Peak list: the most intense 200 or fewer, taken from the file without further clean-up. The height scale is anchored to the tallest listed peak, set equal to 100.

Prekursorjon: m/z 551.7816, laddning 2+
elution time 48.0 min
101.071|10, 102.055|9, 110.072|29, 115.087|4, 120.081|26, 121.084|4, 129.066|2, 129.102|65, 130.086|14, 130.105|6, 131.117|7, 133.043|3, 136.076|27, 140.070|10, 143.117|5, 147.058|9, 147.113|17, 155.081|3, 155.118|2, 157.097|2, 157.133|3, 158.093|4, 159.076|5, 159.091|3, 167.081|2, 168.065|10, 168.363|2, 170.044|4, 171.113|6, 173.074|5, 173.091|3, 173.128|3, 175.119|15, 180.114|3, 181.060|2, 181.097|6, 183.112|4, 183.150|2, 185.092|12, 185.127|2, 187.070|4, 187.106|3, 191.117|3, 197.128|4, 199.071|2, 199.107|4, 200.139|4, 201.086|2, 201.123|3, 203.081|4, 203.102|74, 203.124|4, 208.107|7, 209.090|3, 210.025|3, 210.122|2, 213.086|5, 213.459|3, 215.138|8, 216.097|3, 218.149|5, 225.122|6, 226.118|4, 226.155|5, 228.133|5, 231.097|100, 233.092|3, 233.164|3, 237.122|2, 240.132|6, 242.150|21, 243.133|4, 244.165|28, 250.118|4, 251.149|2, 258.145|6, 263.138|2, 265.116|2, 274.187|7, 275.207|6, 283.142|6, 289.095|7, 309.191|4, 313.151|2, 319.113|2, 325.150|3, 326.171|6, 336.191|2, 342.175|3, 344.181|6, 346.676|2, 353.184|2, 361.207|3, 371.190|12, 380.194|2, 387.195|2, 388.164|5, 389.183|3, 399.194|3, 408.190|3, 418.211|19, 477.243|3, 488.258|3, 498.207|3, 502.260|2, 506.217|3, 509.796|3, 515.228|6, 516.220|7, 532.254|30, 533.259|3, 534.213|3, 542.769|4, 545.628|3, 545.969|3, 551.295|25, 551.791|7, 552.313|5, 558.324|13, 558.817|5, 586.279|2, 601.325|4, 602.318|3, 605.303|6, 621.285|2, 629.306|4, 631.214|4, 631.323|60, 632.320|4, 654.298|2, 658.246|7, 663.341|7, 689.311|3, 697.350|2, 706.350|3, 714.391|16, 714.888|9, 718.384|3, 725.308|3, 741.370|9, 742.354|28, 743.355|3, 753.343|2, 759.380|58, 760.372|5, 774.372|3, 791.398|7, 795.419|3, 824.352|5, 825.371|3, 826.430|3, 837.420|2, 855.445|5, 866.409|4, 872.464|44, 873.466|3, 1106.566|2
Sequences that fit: {"TEIQVNC[+71.0371]PK": "90%"}
Molecular formula: C46H79N13O16S
Theoretical neutral mass: 1101.5488 Da
Mass error: -0.2 ppm
Bond coverage: 7 of 8
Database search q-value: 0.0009
Taxon: Mus musculus
Measured neutral mass: 1101.549 Da
Marked peaks: y1 +K (147.113), y2 +P (244.165), y3 +C[+71.0371] (418.211), y4 +N (532.254), y5 +V (631.323), y6 +Q (759.380), y6 2+ (380.194), y7 +I (872.464), b2 +TE (231.097), b3 +I (344.181), y1-H2O (129.102), y1-NH3 (130.086), y2-H2O (226.155), y4-NH3 (515.228), y6-NH3 (742.354), y7-NH3 (855.445), b2-H2O (213.086), b3-H2O (326.171), a2 (203.102), QV-CO internal (200.139), EI-CO internal (215.138), EI-H2O internal (225.122), QV internal (228.133), IQ internal (242.150), EI internal (243.133), NC[+71.0371] internal (289.095), QVN internal (342.175), EIQ-H2O internal (353.184), EIQ internal (371.190), VNC[+71.0371] internal (388.164), QVNC[+71.0371] internal (516.220), imm. Q (101.071), imm. E (102.055), y1-H2O 13C (130.105), y4 13C (533.259), y6-NH3 13C (743.355), y7 13C (873.466)

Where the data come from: Taxon: Mus musculus. Conditions of this sample: genotype: wild type; material: intestine; extract: integral membrane fraction (carbonate-extracted); time: adult. The peptides come from proteins digested with trypsin.